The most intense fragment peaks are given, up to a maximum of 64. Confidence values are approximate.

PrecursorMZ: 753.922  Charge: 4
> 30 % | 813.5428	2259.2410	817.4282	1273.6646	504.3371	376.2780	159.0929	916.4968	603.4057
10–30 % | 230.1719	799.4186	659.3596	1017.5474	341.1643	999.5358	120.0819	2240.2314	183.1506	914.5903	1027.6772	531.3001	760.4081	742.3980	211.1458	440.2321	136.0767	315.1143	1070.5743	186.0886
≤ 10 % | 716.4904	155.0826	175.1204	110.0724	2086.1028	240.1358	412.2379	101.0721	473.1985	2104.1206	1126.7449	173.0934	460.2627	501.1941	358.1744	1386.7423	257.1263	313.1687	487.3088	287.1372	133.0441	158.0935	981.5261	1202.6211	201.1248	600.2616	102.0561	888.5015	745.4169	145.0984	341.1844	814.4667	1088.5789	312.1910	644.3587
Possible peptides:
* [TMT6plex]-ETAQTGVTANAIC[Carbamidomethyl]PGWVLTPLVQK[TMT6plex] [99%]
PTMs: a TMT 6/10/11-plex tag on the N-terminus, carbamidomethylation on C13 and a TMT 6/10/11-plex tag on K24
Bond coverage: 19 of 23
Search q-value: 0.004
Organism: Cupriavidus necator
Measured neutral mass: 3011.659 Da
What each peak is: y5 = 813.5428 | b6 = 817.4282 | b11 = 1273.6646 | y2 = 504.3371 | y1 = 376.2780 | W immonium = 159.0929 | b7 = 916.4968 | y3 = 603.4057 | intact tag = 230.1719 | b6-H2O = 799.4186 | b4 = 659.3596 | b8 = 1017.5474 | internal PGW = 341.1643 | b8-H2O = 999.5358 | internal PL-CO = 183.1506 | y6 = 914.5903 | y7 = 1027.6772 | b3 = 531.3001 | b5 = 760.4081 | b5-H2O = 742.3980 | internal PL = 211.1458 | internal PGWV = 440.2321 | internal C[Carbamidomethyl]PG = 315.1143 | b9-H2O = 1070.5743 | internal AN = 186.0886 | y4 = 716.4904 | internal PG = 155.0826 | Q immonium = 101.0721 | y8 = 1126.7449 | internal TA = 173.0934 | b2 = 460.2627 | internal C[Carbamidomethyl]PGW = 501.1941 | internal AQTG = 358.1744 | b12 = 1386.7423 | internal ANA = 257.1263 | y2-NH3 = 487.3088 | internal QTG = 287.1372 | C(cam) immonium = 133.0441 | internal AN-CO = 158.0935 | b10 = 1202.6211 | internal VT = 201.1248 | E immonium = 102.0561 | a7 = 888.5015 | internal TA-CO = 145.0984 | b9 = 1088.5789 | internal LTP = 312.1910

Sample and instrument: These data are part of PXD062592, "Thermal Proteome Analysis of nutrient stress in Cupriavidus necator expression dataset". This one is from Cupriavidus necator H16. The proteins were cleaved with trypsin. Which instrument? Q Exactive. These are deconvoluted peaks, so an ion of higher charge, the precursor included, can appear at its 1+ m/z.